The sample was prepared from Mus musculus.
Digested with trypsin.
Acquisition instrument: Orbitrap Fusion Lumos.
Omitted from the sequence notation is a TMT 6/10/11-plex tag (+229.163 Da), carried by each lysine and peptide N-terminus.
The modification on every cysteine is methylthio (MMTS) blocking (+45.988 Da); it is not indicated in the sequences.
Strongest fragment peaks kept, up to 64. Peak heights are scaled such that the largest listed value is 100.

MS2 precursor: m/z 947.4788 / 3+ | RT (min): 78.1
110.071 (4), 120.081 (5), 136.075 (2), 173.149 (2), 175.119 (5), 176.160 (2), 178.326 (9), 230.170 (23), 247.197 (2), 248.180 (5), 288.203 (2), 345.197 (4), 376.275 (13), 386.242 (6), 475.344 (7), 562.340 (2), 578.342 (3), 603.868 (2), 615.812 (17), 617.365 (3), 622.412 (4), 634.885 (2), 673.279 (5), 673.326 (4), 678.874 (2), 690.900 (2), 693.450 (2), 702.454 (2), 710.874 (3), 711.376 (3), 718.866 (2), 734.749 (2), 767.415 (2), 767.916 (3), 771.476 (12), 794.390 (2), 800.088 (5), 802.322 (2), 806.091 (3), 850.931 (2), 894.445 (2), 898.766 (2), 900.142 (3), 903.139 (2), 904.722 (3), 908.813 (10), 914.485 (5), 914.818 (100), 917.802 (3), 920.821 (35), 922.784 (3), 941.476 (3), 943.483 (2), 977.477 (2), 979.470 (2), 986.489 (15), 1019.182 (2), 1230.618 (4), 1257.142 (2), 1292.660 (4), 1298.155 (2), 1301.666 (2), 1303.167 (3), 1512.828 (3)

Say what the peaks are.
120.08 is immonium F, 175.12 is y1, 230.17 is tag ion, 345.20 is b1, 386.24 is b3-H3PO4++, 578.34 is b7-H3PO4++, 615.81 is y8++, 634.89 is b8-H3PO4++, 673.28 is y5, 673.33 is y9++, 702.45 is b2, 771.48 is b3-H3PO4, 794.39 is y11++, 802.32 is y6, 850.93 is y12++, 894.45 is y13++, 914.82 is p-H3PO4+++, 941.48 is p-H2O+++, 977.48 is y15-H2O++, 986.49 is y15++, 1230.62 is y8, 1512.83 is b10-H3PO4

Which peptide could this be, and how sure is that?
DKS[Phospho]PSSLLEDAKETCFTR
Certainty: 0.99

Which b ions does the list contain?
b1 and b2.

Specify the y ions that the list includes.
y1, y5, y6, y8, y9, y11, y12, y13 and y15.